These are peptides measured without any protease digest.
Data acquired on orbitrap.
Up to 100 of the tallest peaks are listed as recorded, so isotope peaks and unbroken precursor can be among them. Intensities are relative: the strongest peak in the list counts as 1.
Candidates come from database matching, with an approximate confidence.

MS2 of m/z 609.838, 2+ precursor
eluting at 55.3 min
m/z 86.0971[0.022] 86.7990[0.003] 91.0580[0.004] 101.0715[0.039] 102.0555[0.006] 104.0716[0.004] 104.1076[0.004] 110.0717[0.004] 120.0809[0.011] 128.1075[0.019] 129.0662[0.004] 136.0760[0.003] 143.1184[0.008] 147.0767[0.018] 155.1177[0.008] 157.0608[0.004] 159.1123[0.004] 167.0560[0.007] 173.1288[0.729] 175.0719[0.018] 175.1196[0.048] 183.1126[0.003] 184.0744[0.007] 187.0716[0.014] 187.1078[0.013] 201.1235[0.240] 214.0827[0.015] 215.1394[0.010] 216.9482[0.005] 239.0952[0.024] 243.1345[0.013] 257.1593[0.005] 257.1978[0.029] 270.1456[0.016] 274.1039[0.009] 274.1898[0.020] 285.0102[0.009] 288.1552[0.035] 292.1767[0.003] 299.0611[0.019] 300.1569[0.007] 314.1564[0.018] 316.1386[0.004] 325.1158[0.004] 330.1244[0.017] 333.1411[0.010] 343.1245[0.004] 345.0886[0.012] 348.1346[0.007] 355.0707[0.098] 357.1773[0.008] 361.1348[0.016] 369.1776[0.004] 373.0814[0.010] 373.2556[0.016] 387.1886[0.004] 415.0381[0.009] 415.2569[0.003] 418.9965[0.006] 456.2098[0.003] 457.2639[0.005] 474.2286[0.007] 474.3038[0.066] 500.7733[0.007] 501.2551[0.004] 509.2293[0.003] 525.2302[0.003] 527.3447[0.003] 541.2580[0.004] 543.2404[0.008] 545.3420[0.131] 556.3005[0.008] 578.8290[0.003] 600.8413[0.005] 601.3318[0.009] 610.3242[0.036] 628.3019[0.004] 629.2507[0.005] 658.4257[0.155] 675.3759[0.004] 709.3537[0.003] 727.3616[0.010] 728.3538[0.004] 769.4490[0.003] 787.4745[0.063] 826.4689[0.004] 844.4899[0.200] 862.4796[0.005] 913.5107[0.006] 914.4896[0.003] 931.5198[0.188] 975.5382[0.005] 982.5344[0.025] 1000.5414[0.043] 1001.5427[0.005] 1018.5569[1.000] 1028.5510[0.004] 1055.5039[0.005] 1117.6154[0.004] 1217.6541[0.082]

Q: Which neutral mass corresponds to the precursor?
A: Result 1217.661 Da; calc: (m/z − 1.00728) × 2.

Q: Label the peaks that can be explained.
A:
175.12,y1+
274.19,y2+
373.26,y3+
474.30,y4+
545.34,y5+
658.43,y6+
787.47,y7+
844.49,y8+
931.52,y9+
1018.56,y10+
1117.62,y11+
201.12,b2+
288.16,b3+
257.16,y2-NH3+
769.45,y7-H2O+
826.47,y8-H2O+
913.51,y9-H2O+
914.49,y9-NH3+
457.26,y9-H2O++
1000.54,y10-H2O+
500.77,y10-H2O++
183.11,b2-H2O+
270.15,b3-H2O+
357.18,b4-H2O+
543.24,b6-H2O+
727.36,b8-H2O+
173.13,a2+
600.84,precursor-H2O++
601.33,precursor-NH3++
147.08,internal-SS-CO
157.06,internal-SS-H2O
159.11,internal-VS-CO
175.07,internal-SS
187.07,internal-GE
187.11,internal-VS
215.14,internal-EL-CO
243.13,internal-EL
274.10,internal-SGE
300.16,internal-GEL
361.13,internal-SSGE
387.19,internal-SGEL
86.10,imm L/I
102.06,imm E
1001.54,y10-H2O+ 13C

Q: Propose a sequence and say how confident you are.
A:
  TVSSGELATVVR [99%]

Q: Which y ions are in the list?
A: y1, y2, y3, y4, y5, y6, y7, y8, y9, y10 and y11.

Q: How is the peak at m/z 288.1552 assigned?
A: m/z 288.1552 is assigned as b3+, that is, the first 3 residues (TVS), charge 1+.

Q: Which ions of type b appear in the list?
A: b2 and b3.

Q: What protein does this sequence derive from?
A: Semaphorin-4C (SEMA4C, Q9C0C4), residues 32 to 43.